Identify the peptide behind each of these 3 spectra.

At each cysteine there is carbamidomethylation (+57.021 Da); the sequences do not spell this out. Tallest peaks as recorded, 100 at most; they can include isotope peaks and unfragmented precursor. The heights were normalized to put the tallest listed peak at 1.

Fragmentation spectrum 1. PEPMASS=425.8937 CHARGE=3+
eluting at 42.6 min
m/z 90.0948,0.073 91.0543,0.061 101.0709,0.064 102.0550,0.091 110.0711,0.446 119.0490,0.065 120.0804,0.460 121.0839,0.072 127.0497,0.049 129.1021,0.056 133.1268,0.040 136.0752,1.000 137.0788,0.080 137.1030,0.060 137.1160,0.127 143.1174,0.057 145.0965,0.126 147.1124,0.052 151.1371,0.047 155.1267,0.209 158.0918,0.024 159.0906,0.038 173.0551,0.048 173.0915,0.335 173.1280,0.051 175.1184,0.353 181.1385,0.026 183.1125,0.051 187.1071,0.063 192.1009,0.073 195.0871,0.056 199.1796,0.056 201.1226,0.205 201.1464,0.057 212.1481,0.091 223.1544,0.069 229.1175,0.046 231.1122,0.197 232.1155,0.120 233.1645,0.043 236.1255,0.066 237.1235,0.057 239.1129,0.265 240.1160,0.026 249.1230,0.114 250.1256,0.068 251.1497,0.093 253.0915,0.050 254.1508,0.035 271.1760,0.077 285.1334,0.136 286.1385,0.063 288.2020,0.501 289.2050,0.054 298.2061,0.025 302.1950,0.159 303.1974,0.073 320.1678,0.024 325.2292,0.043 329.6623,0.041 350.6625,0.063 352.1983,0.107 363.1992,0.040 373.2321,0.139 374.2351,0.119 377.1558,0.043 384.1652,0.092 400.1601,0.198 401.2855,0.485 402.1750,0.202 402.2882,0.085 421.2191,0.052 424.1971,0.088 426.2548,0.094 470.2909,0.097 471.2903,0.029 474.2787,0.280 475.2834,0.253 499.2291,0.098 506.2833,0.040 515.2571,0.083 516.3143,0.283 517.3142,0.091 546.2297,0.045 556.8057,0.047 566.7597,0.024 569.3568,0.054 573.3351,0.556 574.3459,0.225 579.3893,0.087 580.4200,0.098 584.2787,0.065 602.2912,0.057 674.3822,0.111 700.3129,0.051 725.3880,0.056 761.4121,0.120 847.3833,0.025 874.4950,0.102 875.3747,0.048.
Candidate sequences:
#1 YTHLSTGDLLR [99%]
Peak assignments: 136.0752: imm(Y), 573.3351: y5, 288.2020: y2, 401.2855: y3, 110.0711: imm(H), 175.1184: y1, 516.3143: y4, 239.1129: internal-TH, 201.1226: internal-LS, 402.1750: b3, 761.4121: y7, 674.3822: y6, 352.1983: internal-THL, 874.4950: y8, 251.1497: internal-HL, 384.1652: b3-H2O, 517.3142: y4 isotope, 402.2882: y3 isotope, 515.2571: b4, 137.0788: imm(Y) isotope, 271.1760: y2-NH3, 223.1544: internal-HL-CO, 584.2787: b5-H2O, 286.1385: internal-GDL, 237.1235: a2, 602.2912: b5, 201.1464: y3 2+, 289.2050: y2 isotope, 183.1125: internal-LS-H2O, 173.1280: internal-LS-CO, 173.0551: internal-GD, 556.8057: y10 2+, 229.1175: internal-DL, 506.2833: y9 2+, 240.1160: internal-TH isotope, 158.0918: y1-NH3

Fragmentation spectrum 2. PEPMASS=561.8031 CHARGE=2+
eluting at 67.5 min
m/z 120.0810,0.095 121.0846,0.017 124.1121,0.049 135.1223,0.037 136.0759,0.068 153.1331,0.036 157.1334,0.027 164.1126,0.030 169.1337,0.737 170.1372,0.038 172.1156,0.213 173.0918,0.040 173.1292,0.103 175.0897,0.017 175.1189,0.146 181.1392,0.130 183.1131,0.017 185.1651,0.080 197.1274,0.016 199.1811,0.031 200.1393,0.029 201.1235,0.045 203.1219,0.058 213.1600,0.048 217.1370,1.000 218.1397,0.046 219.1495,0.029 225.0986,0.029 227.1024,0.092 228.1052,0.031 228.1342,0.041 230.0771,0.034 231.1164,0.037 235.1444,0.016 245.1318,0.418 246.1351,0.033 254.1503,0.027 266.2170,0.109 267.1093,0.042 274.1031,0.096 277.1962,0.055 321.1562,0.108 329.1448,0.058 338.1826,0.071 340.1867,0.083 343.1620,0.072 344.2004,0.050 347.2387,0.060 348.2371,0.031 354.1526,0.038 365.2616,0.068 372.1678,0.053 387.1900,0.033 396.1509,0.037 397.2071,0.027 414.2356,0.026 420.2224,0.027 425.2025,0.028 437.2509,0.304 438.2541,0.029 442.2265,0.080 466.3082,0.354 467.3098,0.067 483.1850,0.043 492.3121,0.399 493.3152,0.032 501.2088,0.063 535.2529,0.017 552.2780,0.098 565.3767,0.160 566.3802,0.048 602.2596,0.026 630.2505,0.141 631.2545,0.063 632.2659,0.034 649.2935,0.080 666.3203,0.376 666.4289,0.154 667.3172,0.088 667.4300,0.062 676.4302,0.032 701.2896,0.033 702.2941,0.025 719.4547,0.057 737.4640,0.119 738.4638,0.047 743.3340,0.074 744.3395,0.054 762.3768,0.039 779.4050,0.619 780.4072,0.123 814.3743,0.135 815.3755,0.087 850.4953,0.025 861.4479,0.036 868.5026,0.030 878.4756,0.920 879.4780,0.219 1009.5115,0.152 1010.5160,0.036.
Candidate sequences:
#1 LMVLNDVYR [99%]
Peak assignments: 217.1370: a2, 878.4756: y7, 779.4050: y6, 245.1318: b2, 666.3203: y5, 437.2509: y3, 879.4780: y7 isotope, 1009.5115: y8, 175.1189: y1, 780.4072: y6 isotope, 321.1562: y2-NH3, 552.2780: y4, 185.1651: internal-VL-CO, 442.2265: internal-VLND, 649.2935: y5-NH3, 343.1620: internal-LND, 338.1826: y2, 136.0759: imm(Y), 329.1448: internal-NDV, 203.1219: internal-MV-CO, 344.2004: b3, 213.1600: internal-VL, 218.1397: a2 isotope, 228.1342: internal-LN, 762.3768: y6-NH3, 231.1164: internal-MV, 1010.5160: y8 isotope, 861.4479: y7-NH3, 230.0771: internal-ND, 246.1351: b2 isotope, 438.2541: y3 isotope, 200.1393: internal-LN-CO, 420.2224: y3-NH3, 535.2529: y4-NH3

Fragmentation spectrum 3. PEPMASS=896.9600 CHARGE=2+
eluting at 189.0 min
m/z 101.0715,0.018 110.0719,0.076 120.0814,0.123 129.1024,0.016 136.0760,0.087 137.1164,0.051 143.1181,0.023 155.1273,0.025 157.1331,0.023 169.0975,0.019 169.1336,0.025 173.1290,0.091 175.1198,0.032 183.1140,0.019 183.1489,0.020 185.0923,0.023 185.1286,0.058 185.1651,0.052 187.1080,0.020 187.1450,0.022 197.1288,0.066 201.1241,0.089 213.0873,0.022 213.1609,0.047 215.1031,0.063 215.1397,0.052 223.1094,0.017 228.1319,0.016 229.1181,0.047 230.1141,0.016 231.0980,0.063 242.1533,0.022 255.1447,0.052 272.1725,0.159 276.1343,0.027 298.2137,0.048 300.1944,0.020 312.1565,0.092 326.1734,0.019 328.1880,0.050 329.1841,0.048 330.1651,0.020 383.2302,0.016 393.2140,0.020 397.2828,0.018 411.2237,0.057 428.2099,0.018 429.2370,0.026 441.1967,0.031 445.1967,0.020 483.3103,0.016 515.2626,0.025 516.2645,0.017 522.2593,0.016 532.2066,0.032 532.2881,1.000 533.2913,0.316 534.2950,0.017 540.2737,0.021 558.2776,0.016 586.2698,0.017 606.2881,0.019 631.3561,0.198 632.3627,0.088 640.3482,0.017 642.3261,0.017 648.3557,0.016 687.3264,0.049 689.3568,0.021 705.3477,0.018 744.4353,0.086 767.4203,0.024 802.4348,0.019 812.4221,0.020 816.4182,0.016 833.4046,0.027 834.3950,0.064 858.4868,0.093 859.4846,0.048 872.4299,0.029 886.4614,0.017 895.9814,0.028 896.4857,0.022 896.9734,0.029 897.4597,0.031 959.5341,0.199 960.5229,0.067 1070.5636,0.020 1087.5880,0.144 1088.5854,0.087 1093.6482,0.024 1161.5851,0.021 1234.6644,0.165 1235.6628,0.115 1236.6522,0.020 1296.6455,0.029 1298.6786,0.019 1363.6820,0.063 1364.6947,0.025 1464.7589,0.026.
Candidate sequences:
#1 VDLTEFQTNLVPYPR picked at isotope +1 [90%]
Peak assignments: 532.2881: y4, 533.2913: y4 isotope, 959.5341: y8, 631.3561: y5, 1234.6644: y10, 272.1725: y2, 1087.5880: y9, 120.0814: imm(F), 1235.6628: y10 isotope, 858.4868: y7, 312.1565: internal-DLT-H2O, 201.1241: internal-DL-CO, 632.3627: y5 isotope, 136.0760: imm(Y), 1088.5854: y9 isotope, 744.4353: y6, 197.1288: internal-VP, 215.1031: b2, 231.0980: internal-TE, 411.2237: b4-H2O, 255.1447: y2-NH3, 185.1651: internal-LV-CO, 215.1397: internal-LT, 328.1880: b3, 687.3264: b6-H2O, 329.1841: internal-TNL, 859.4846: y7 isotope, 229.1181: internal-DL, 213.1609: internal-LV, 175.1198: y1, 833.4046: b7, 276.1343: internal-FQ, 1464.7589: y12, 429.2370: b4, 169.1336: internal-VP-CO, 515.2626: y4-NH3, 213.0873: internal-TE-H2O, 187.1450: internal-LT-CO, 1161.5851: b10, 540.2737: b5-H2O, 300.1944: a3, 330.1651: internal-DLT, 1070.5636: y9-NH3, 187.1080: a2, 101.0715: imm(Q), 705.3477: b6, 516.2645: y4-NH3 isotope, 534.2950: y4 2nd isotope, 230.1141: internal-QT, 558.2776: b5

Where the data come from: In terms of species, the sample is from Homo sapiens. Fragmentation used: HCD.